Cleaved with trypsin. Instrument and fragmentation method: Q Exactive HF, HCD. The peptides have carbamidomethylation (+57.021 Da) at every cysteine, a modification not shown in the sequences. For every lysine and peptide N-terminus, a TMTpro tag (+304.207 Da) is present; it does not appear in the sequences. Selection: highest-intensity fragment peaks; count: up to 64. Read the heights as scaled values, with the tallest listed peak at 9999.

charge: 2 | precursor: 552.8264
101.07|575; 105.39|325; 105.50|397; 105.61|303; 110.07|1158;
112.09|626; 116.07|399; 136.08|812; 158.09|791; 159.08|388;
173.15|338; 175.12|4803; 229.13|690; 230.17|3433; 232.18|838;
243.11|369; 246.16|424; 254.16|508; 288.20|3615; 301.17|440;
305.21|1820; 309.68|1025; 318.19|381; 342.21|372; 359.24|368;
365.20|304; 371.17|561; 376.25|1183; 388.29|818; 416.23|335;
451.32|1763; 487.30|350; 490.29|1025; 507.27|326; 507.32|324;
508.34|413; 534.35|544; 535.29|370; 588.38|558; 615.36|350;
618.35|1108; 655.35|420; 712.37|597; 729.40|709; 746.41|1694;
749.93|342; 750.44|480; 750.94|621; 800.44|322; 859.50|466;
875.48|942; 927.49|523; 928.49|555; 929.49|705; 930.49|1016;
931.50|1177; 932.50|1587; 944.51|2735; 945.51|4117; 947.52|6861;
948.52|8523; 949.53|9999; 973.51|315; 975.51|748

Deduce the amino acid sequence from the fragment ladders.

The 2+ precursor ion, m/z 552.8264, has neutral mass 1103.638 Da.

y series read C-terminus first; origin at water plus a proton (19.018):
y1 175.12: +156.10 = R
y2 246.16: +71.04 = A
y3 359.24: +113.08 = L/I
y4 487.30: +128.06 = Q
y5 615.36: +128.06 = Q
y6 729.40: +114.04 = N
Interval from the last y ion to the full peptide (MH+): 375.25 = A with the terminal +304.21

b series, read from the N-terminus, beginning at a proton (1.007):
b1 376.25: +375.24 = A with the terminal +304.21
b2 490.29: +114.04 = N
b3 618.35: +128.06 = Q
b4 746.41: +128.06 = Q
b5 859.50: +113.09 = L/I
Taking water and the last b ion from MH+ leaves 227.13 = a gap that could be A + R, or L/I + N, or Q + V

The spectrum matches ANQQLAR, whose calculated mass is 1103.637 Da. Note that the steps do not separate L from I.

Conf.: almost certain, 99%
Matched peaks:
mz,ion
175.12,y1
246.16,y2
359.24,y3
487.30,y4
615.36,y5
729.40,y6
376.25,b1
490.29,b2
618.35,b3
746.41,b4
859.50,b5
158.09,y1-NH3
229.13,y2-NH3
342.21,y3-NH3
712.37,y6-NH3
101.07,Q immonium
112.09,R-NH3 immonium
305.21,whole tag